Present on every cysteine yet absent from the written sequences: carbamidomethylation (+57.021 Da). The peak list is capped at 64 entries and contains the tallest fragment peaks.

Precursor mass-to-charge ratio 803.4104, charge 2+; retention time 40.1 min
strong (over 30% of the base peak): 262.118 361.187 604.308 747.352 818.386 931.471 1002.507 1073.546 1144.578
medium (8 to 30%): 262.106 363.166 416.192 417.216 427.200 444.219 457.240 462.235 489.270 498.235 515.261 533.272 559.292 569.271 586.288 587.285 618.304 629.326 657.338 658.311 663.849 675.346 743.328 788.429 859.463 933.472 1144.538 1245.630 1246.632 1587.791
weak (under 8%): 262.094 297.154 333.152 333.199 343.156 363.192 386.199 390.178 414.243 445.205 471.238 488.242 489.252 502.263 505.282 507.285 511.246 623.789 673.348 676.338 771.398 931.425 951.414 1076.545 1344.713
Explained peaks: 262.118 (b2); 361.187 (b3); 444.219 (b4-H2O); 445.205 (b4-NH3); 457.240 (y8-H2O++); 462.235 (b4); 489.270 (y4); 515.261 (b5-H2O); 533.272 (b5); 587.285 (b6-NH3); 604.308 (b6); 618.304 (y5); 657.338 (b7-H2O); 658.311 (b7-NH3); 663.849 (y13-H2O++); 675.346 (b7); 747.352 (y6); 771.398 (b8-NH3); 788.429 (b8); 818.386 (y7); 859.463 (b9); 931.471 (y8); 1002.507 (y9); 1073.546 (y10); 1144.578 (y11); 1245.630 (y12); 1246.632 (y12 M+1); 1344.713 (y13)
Match: FNVTAAALAEENDLK [0.99]
Formula: C70H112N18O25 | Calculated monoisotopic mass: 1604.8046 Da | Mass error: +1.0 ppm | Matched intensity: 72% | Protein's organism: Caulobacter vibrioides | Observed mass: 1604.806 Da

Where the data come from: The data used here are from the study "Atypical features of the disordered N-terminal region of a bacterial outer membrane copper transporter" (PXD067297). Material from Caulobacter vibrioides NA1000 was analysed. The protease used was trypsin. Spectra were acquired on timsTOF Pro.